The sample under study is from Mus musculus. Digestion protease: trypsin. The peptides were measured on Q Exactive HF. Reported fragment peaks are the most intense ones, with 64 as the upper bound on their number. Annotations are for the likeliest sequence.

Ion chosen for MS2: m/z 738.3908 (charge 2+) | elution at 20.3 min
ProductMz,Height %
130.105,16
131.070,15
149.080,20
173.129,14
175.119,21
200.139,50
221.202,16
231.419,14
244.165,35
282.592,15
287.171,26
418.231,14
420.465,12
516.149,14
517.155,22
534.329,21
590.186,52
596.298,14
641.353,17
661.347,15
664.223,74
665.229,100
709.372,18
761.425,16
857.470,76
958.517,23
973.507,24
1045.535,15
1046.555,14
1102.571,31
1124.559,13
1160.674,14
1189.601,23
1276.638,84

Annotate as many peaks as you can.
244.17 y2, 418.23 y4, 661.35 y7, 857.47 y9, 958.52 y10, 1102.57 y12, 1189.60 y13, 1276.64 y14, 200.14 b2, 287.17 b3

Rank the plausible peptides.
AKSSGSTPVTAASSPK
Confidence: confident, 99%
Next best: none

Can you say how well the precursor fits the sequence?
Compared with the calculated m/z (738.3886), the error amounts to +2.9 ppm.

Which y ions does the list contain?
y2, y4, y7, y9, y10, y12, y13 and y14.